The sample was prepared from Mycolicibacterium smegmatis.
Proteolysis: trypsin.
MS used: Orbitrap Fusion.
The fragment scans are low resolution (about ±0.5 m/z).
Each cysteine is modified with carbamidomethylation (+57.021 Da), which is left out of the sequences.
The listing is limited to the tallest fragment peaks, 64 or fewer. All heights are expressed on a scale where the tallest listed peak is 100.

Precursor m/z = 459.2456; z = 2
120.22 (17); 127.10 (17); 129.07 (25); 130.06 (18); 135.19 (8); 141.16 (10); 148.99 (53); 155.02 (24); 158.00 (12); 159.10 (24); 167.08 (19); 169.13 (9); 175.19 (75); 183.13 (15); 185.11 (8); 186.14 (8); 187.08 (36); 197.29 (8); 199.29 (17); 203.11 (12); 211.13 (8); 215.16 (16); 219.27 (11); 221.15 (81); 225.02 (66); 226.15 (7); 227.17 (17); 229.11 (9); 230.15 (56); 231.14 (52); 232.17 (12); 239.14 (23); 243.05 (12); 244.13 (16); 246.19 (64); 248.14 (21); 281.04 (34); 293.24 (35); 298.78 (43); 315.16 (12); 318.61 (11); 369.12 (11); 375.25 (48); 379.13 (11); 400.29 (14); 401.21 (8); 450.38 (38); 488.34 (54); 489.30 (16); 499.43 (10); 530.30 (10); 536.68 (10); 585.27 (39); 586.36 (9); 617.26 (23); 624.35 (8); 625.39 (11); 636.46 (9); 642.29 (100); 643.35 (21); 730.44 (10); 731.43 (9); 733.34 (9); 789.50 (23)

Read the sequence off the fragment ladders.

The neutral mass of the precursor (m/z 459.2456, 2+) is 916.477 Da.

Here is the y series, read from the C-terminus and starting from water plus a proton (19.018):
y1 175.19: +156.17 = R
y2 246.19: +71.00 = A
y3 375.25: +129.06 = E
y4 488.34: +113.09 = L/I
y5 585.27: +96.93 = P
y6 642.29: +57.02 = G
y7 789.50: +147.21 = F
From the last y ion up to MH+: 127.98 = K/Q

The peptide matched here is QFGPLEAR; its mass is calculated as 916.477 Da. The masses do not tell L from I or K from Q, so that choice is not read from the ladders.

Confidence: 0.99
Annotation: Imm-F = 120.22, y1 = 175.19, y2 = 246.19, a2 = 248.14, y5++ = 293.24, b3-H2O = 315.16, y3 = 375.25, precursor-H2O++ = 450.38, y4 = 488.34, y4 isotope = 489.30, y5 = 585.27, y5 isotope = 586.36, y6-H2O = 624.35, y6-NH3 = 625.39, y6 = 642.29, y6 isotope = 643.35, y7 = 789.50